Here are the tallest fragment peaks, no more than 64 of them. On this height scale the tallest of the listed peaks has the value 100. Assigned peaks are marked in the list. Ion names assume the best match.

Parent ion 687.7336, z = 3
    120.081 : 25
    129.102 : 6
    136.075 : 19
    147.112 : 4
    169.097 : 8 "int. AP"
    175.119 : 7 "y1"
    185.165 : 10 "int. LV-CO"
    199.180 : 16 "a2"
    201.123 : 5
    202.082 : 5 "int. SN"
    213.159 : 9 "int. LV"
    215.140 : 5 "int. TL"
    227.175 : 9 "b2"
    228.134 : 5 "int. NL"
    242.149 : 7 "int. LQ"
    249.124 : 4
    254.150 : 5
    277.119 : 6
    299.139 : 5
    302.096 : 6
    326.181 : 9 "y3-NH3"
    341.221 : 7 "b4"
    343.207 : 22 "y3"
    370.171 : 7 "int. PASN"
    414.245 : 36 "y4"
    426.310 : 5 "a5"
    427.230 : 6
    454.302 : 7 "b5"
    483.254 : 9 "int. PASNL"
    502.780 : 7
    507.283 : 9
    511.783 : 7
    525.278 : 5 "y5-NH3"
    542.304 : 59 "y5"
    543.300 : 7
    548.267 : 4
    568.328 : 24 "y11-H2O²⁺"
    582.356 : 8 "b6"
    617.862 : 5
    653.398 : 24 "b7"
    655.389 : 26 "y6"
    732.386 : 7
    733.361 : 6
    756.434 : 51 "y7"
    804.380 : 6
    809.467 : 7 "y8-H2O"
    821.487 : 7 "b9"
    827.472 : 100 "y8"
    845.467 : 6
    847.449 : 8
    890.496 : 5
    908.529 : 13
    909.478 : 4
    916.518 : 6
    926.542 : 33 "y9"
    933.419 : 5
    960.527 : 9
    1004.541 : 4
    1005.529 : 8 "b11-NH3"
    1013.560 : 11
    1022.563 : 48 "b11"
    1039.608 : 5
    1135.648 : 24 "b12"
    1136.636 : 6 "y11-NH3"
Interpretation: LLGGLQAPASNLVATLQAPAR
Match confidence: confident, 99%
Also possible: -
Modified residues: none
Chemical formula: C91H157N27O27
Calculated mass: 2060.1742 Da
Cleavages seen: 15 of 20
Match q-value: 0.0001
Precursor neutral mass: 2060.179 Da
Order not shown by the fragments: P8-A9, S10-N11, P19-A20

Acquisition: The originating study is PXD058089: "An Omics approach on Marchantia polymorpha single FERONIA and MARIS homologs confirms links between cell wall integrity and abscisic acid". The origin of the sample is Marchantia polymorpha. Sample details: run type: fraction series; material: thallus with rhizoids; pooled conditions: Tak-1, Tak-2, Mpfer-1, Mpmri-1; extract: strong cation exchange fractionation; fraction: SCX fraction 6. Protease: trypsin. How were the spectra acquired? On Q Exactive Plus, using HCD.